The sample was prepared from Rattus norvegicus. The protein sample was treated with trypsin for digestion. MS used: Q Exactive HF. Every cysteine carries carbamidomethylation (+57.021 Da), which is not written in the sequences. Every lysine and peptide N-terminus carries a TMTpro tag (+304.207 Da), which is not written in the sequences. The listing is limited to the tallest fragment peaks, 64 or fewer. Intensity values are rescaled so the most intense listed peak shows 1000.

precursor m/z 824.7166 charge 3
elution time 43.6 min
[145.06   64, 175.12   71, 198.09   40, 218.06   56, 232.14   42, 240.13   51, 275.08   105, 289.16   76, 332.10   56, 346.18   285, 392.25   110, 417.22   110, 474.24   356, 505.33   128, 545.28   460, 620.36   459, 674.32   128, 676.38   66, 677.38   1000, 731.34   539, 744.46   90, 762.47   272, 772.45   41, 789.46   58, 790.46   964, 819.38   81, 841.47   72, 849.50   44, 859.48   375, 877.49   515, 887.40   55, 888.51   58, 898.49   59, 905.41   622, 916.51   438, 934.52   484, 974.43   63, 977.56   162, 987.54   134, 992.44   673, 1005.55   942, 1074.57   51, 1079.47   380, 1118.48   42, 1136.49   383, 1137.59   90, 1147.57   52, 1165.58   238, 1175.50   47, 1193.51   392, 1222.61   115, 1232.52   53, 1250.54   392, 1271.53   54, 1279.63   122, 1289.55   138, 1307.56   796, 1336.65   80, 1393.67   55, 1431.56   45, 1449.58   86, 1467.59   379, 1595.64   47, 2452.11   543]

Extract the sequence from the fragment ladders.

The precursor at m/z 824.7166, charge 3+, has a neutral mass of 2471.128 Da.

Here is the y series, read from the C-terminus and starting from water plus a proton (19.018):
y1 175.12: +156.10 = R
y2 232.14: +57.02 = G
y3 289.16: +57.02 = G
y4 346.18: +57.02 = G
y5 417.22: +71.04 = A
y6 474.24: +57.02 = G
y7 545.28: +71.04 = A
y8 674.32: +129.04 = E
y9 731.34: +57.02 = G
y11 905.41: +174.07 = a gap consistent with S + S
y12 992.44: +87.03 = S
y13 1079.47: +87.03 = S
y14 1136.49: +57.02 = G
y15 1193.51: +57.02 = G
y16 1250.54: +57.03 = G
y17 1307.56: +57.02 = G
y18 1467.59: +160.03 = C(+57.02)
y? 1595.64: +128.05 = a gap that may be Q, or A + G (this step gives no order)
Remainder from the last y ion to MH+: 876.50 = a gap of unknown composition

From the N-terminus, the b series, with one proton (1.007) as its origin:
b1 392.25: +391.24 = S with the terminal +304.21
b2 505.33: +113.08 = L/I
b3 620.36: +115.03 = D
b4 677.38: +57.02 = G
b5 790.46: +113.08 = L/I
b6 877.49: +87.03 = S
b7 934.52: +57.03 = G
b8 1005.55: +71.03 = A
b9 1165.58: +160.03 = C(+57.02)
b10 1222.61: +57.03 = G
b11 1279.63: +57.02 = G
b12 1336.65: +57.02 = G
b13 1393.67: +57.02 = G

Partial sequence: SLDGLSGACGGGGSS<174.07>GEAGAGGGR. Any L could be I.

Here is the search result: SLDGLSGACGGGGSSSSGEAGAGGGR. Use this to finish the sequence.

SS accounts for the 174.07 gap (calc. 174.064).
Its calculated mass is 2471.127 Da, and the precursor gives 2471.128.

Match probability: 0.99
Peak labels: internal SG at 145.06, y1 at 175.12, internal CG at 218.06, y2 at 232.14, internal CGG at 275.08, y3 at 289.16, internal CGGG at 332.10, y4 at 346.18, b1 at 392.25, y5 at 417.22, y6 at 474.24, b2 at 505.33, y7 at 545.28, b3 at 620.36, y8 at 674.32, b4 at 677.38, y9 at 731.34, a5 at 762.47, b5-H2O at 772.45, b5 at 790.46, a6 at 849.50, b6-H2O at 859.48, b6 at 877.49, y11-H2O at 887.40, y11 at 905.41, b7-H2O at 916.51, b7 at 934.52, y12-H2O at 974.43, a8 at 977.56, b8-H2O at 987.54, y12 at 992.44, b8 at 1005.55, y13 at 1079.47, y14-H2O at 1118.48, y14 at 1136.49, a9 at 1137.59, b9-H2O at 1147.57, b9 at 1165.58, y15-H2O at 1175.50, y15 at 1193.51, b10 at 1222.61, y16-H2O at 1232.52, y16 at 1250.54, b11 at 1279.63, y17-H2O at 1289.55, y17 at 1307.56, b12 at 1336.65, b13 at 1393.67, y18-H2O at 1449.58, y18 at 1467.59, y20 at 1595.64